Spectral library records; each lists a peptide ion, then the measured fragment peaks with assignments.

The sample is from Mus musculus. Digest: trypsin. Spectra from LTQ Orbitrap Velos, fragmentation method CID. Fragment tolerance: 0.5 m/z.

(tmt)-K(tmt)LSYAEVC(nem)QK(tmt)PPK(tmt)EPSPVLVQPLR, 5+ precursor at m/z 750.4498
pico 475.93 intens. 8 b4^2
pico 511.56 intens. 5
pico 575.88 intens. 15 b6^2
pico 576.89 intens. 5
pico 582.49 intens. 6
pico 596.65 intens. 5
pico 625.41 intens. 5
pico 629.72 intens. 6
pico 645.80 intens. 8
pico 655.07 intens. 34
pico 661.80 intens. 48
pico 662.82 intens. 5
pico 700.51 intens. 10 b2
pico 703.26 intens. 12
pico 707.72 intens. 22
pico 708.68 intens. 6
pico 715.39 intens. 6
pico 718.84 intens. 8
pico 719.73 intens. 8
pico 725.07 intens. 6
pico 728.84 intens. 17
pico 729.81 intens. 7
pico 739.39 intens. 7
pico 742.13 intens. 9
pico 744.56 intens. 7
pico 756.86 intens. 9
pico 758.17 intens. 5
pico 785.02 intens. 16
pico 786.14 intens. 6
pico 803.66 intens. 6
pico 809.97 intens. 16
pico 819.61 intens. 5
pico 829.86 intens. 9
pico 830.89 intens. 6
pico 834.48 intens. 11
pico 841.99 intens. 21
pico 845.30 intens. 8
pico 860.10 intens. 5
pico 867.27 intens. 12
pico 880.62 intens. 9
pico 881.83 intens. 6
pico 893.70 intens. 24 y14^2
pico 894.44 intens. 21
pico 898.82 intens. 100
pico 899.59 intens. 41
pico 900.25 intens. 7
pico 904.35 intens. 6
pico 921.54 intens. 15 y8
pico 922.55 intens. 4 y8 M+1
pico 933.84 intens. 8 y20^3
pico 937.55 intens. 5
pico 943.36 intens. 5
pico 982.33 intens. 6
pico 987.89 intens. 9
pico 1008.76 intens. 7
pico 1017.17 intens. 6
pico 1046.49 intens. 8
pico 1055.33 intens. 6
pico 1079.36 intens. 5
pico 1087.01 intens. 5
pico 1100.65 intens. 5
pico 1105.66 intens. 15 y10
pico 1106.69 intens. 7 y10 M+1
pico 1122.16 intens. 10 b21^3
Conf.: very strong

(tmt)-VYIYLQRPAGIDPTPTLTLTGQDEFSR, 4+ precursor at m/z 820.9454
pico 583.48 intens. 13 b7^2
pico 627.31 intens. 5
pico 653.42 intens. 9 y5
pico 666.46 intens. 9
pico 667.23 intens. 6
pico 704.28 intens. 26
pico 710.66 intens. 7
pico 723.89 intens. 14
pico 731.97 intens. 9
pico 733.00 intens. 21 y13^2
pico 737.94 intens. 53
pico 740.08 intens. 8
pico 743.88 intens. 20
pico 752.68 intens. 29 b11^2
pico 766.15 intens. 6
pico 769.75 intens. 6
pico 775.71 intens. 100
pico 776.65 intens. 15
pico 781.46 intens. 23 y6
pico 782.32 intens. 9 y6 M+1
pico 792.00 intens. 6
pico 795.44 intens. 6
pico 798.44 intens. 6
pico 799.55 intens. 10
pico 800.80 intens. 16
pico 802.58 intens. 7
pico 803.53 intens. 8
pico 805.60 intens. 9
pico 806.57 intens. 6
pico 809.22 intens. 16
pico 810.11 intens. 44 b12^2
pico 812.21 intens. 28
pico 828.10 intens. 6
pico 838.38 intens. 52 y7
pico 839.36 intens. 26 y7 M+1
pico 840.44 intens. 7
pico 862.41 intens. 8
pico 881.23 intens. 9
pico 881.95 intens. 17
pico 900.18 intens. 9 b14-H2O^2
pico 908.90 intens. 50 b14^2
pico 909.59 intens. 62
pico 910.44 intens. 8
pico 915.45 intens. 6
pico 939.37 intens. 42 y8
pico 940.41 intens. 21 y8 M+1
pico 944.99 intens. 6
pico 958.48 intens. 12
pico 960.61 intens. 36
pico 998.99 intens. 8
pico 999.64 intens. 6
pico 1007.70 intens. 18
pico 1008.63 intens. 16
pico 1034.31 intens. 5
pico 1043.19 intens. 8
pico 1052.43 intens. 7 y9
pico 1064.81 intens. 26 b17^2
pico 1081.99 intens. 16
pico 1087.53 intens. 6
pico 1106.28 intens. 27 b18-H2O^2
pico 1107.13 intens. 6
pico 1115.35 intens. 28 b18^2
pico 1153.47 intens. 6 y10
pico 1172.05 intens. 9 b19^2
Conf.: very strong